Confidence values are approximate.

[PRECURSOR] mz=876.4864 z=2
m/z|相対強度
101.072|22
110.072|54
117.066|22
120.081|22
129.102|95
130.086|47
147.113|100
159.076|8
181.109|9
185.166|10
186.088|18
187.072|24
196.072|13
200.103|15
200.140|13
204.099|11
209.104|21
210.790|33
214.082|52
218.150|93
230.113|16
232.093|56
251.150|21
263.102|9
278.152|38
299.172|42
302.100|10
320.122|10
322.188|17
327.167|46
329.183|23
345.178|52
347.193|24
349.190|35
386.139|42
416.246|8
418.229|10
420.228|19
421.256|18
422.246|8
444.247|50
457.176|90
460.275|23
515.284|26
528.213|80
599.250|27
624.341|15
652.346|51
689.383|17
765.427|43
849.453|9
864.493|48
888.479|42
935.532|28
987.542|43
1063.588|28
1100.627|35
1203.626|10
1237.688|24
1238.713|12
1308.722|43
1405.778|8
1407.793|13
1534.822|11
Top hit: (cam)-SSLVAHLVAQTQLEAK
Chance of being right: 75%
Could also be: none
Observed mass: 1750.958 Da
Labelled peaks: 147.11 [y1+] | 218.15 [y2+] | 347.19 [y3+] | 460.28 [y4+] | 689.38 [y6+] | 888.48 [y8+] | 987.54 [y9+] | 1100.63 [y10+] | 1237.69 [y11+] | 1308.72 [y12+] | 1407.79 [y13+] | 232.09 [b2+] | 345.18 [b3+] | 444.25 [b4+] | 515.28 [b5+] | 652.35 [b6+] | 765.43 [b7+] | 864.49 [b8+] | 935.53 [b9+] | 1063.59 [b10+] | 1405.78 [b13+] | 1534.82 [b14+] | 129.10 [y1-H2O+] | 130.09 [y1-NH3+] | 200.14 [y2-H2O+] | 329.18 [y3-H2O+] | 214.08 [b2-H2O+] | 327.17 [b3-H2O+] | 117.07 [a1+] | 204.10 [a2+] | 181.11 [int AH-CO] | 200.10 [int AQ] | 209.10 [int AH] | 230.11 [int QT] | 251.15 [int HL] | 299.17 [int VAQ] | 322.19 [int AHL] | 421.26 [int LVAH] | 101.07 [imm. Q] | 110.07 [imm. H]

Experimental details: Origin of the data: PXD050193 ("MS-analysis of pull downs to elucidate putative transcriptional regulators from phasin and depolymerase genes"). Sample species: Cupriavidus necator H16. Sample conditions: strain: Re2058/pCB113 (derived from H16); material: promoter pull-down eluate from crude protein extract; medium: mineral salts medium with canola oil and urea; treatment: promoter DNA pull-down. The digestion used trypsin. Acquisition instrument: Q Exactive HF. These are deconvoluted peaks, so an ion of higher charge, the precursor included, can appear at its 1+ m/z.